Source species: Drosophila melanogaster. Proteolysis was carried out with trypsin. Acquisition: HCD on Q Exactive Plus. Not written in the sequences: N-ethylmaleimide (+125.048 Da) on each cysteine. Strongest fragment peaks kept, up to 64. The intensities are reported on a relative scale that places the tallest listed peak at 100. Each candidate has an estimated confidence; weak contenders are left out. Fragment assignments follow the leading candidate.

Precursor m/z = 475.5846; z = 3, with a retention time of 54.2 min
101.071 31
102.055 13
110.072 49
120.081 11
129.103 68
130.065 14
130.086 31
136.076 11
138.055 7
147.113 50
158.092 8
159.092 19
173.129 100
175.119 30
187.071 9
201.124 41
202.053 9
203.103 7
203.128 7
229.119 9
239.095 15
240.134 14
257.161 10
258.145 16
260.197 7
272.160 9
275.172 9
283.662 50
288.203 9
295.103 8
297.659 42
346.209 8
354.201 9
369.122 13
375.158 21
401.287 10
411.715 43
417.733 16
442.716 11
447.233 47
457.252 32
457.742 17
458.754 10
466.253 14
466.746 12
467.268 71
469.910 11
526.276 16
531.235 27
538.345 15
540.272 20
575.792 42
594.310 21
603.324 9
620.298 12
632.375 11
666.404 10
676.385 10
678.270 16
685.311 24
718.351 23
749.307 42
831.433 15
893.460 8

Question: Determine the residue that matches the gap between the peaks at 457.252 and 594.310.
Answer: The two peaks differ by 137.058; this matches histidine (H), residue mass 137.059.

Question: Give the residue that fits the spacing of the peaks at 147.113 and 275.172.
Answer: Gap: 128.059 | Match: glutamine (Q) | Residue mass: 128.059

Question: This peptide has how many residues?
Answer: The peptide has 12 residues.

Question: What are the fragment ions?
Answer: 101.071 -> imm. Q; 110.072 -> imm. H; 129.103 -> y1-H2O; 130.086 -> y1-NH3; 147.113 -> y1; 159.092 -> imm. W; 257.161 -> y2-H2O; 258.145 -> y2-NH3; 275.172 -> y2; 297.659 -> b5++; 346.209 -> y3; 354.201 -> b6++; 411.715 -> b7++; 447.233 -> b8++; 457.252 -> b4; 469.910 -> p-NH3+++; 540.272 -> b9++; 575.792 -> b10++; 594.310 -> b5; 603.324 -> y5; 718.351 -> y6; 831.433 -> y7; 893.460 -> b8

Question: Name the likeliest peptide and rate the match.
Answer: RTQAHLDAWAQK
Estimated confidence: 0.99

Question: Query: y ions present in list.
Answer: y1, y2, y3, y5, y6 and y7.

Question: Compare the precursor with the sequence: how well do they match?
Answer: The m/z should be 475.5846 in theory, so the error is -0.1 ppm.

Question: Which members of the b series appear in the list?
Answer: b4, b5, b6, b7, b8, b9 and b10.

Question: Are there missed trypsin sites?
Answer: No cut occurred after R1, so the count is 1.